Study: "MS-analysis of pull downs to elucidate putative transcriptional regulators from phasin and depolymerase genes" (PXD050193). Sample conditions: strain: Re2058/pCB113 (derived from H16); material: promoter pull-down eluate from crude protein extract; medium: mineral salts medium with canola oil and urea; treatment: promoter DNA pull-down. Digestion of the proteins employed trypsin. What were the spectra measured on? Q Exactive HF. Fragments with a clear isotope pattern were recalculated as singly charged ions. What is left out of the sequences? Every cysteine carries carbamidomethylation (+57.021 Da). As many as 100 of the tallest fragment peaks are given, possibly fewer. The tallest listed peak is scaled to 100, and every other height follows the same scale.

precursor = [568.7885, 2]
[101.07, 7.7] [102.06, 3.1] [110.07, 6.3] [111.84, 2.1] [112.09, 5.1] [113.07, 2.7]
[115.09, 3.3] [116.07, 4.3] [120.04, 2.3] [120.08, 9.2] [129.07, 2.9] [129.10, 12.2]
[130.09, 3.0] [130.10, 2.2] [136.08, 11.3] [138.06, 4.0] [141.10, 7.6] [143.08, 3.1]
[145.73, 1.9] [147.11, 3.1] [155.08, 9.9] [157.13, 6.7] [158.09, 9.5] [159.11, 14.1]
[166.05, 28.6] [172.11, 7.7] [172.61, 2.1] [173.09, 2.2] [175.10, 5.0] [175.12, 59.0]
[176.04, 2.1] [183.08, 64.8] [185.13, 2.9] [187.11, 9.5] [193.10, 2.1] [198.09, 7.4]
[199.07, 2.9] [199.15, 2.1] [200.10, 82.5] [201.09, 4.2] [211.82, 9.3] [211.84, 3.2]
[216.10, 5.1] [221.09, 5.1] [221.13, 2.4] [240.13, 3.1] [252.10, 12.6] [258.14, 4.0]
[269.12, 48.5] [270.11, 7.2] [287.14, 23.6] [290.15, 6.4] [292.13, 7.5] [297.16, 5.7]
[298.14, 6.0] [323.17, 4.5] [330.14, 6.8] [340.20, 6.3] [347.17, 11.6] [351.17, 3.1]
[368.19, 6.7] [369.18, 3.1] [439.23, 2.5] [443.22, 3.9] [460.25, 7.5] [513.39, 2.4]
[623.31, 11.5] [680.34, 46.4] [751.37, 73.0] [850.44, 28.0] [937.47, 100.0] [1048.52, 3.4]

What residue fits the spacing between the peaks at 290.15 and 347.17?
Gap: 57.02 | Match: glycine (G) | Residue mass: 57.02

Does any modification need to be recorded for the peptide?
No, there is none to report.

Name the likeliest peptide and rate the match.
AQSVAGYLGDR
Posterior probability: 99%

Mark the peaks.
m/z 101.07: immonium Q
m/z 112.09: immonium R-NH3
m/z 129.07: int AG
m/z 136.08: immonium Y
m/z 158.09: y1-NH3
m/z 159.11: int SV-CO
m/z 172.11: a2
m/z 175.12: y1
m/z 183.08: b2-NH3
m/z 187.11: int SV
m/z 193.10: int GY-CO
m/z 198.09: int QS-H2O
m/z 200.10: b2
m/z 216.10: int QS
m/z 221.09: int GY
m/z 240.13: int SVA-H2O
m/z 258.14: int SVA
m/z 269.12: b3-H2O
m/z 270.11: b3-NH3
m/z 287.14: b3
m/z 290.15: y2
m/z 292.13: int AGY
m/z 330.14: y3-NH3
m/z 347.17: y3
m/z 368.19: b4-H2O
m/z 369.18: b4-NH3
m/z 439.23: b5-H2O
m/z 443.22: y4-NH3
m/z 460.25: y4
m/z 623.31: y5
m/z 680.34: y6
m/z 751.37: y7
m/z 850.44: y8
m/z 937.47: y9

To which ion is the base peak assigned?
That peak, m/z 937.47, is y9: the last 9 residues (SVAGYLGDR), charge 1+.